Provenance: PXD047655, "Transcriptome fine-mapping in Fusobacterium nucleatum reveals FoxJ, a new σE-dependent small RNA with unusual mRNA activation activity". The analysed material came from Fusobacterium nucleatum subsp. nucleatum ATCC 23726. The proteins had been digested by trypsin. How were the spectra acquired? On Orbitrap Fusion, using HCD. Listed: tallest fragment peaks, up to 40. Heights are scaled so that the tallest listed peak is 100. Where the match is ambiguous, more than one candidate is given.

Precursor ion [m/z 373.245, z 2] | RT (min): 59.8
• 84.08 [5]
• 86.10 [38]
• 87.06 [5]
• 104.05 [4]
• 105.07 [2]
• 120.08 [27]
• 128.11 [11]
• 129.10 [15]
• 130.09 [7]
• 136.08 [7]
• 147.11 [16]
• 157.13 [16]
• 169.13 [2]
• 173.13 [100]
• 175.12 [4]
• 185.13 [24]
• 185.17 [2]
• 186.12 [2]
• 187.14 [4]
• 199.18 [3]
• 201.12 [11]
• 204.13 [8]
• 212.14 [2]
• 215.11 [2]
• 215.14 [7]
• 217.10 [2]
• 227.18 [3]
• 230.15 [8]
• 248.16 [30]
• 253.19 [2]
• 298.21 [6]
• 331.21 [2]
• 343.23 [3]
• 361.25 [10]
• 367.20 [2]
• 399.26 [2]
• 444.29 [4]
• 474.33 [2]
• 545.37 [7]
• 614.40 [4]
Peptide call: SIALLTK
Confidence: very high
Other contenders: none
Mods: none; Formula: C34H64N8O10; Calculated monoisotopic mass: 744.4745 Da; Matched intensity: 77%; From protein: Lysine--tRNA ligase (lysS, Q8RG52); Residues: 130-136; Taxon: Fusobacterium nucleatum; Measured neutral mass: 744.475 Da
Explained peaks: {"147.11": "y1", "248.16": "y2", "361.25": "y3", "474.33": "y4", "545.37": "y5", "201.12": "b2", "129.10": "y1-H2O", "130.09": "y1-NH3", "230.15": "y2-H2O", "343.23": "y3-H2O", "173.13": "a2", "157.13": "int(IA-CO)", "185.13": "int(IA)", "187.14": "int(LT-CO)", "199.18": "int(LL-CO)", "215.14": "int(LT)", "227.18": "int(LL)", "298.21": "int(IAL)", "399.26": "int(ALLT)", "84.08": "K-NH3 immonium", "86.10": "L/I immonium"}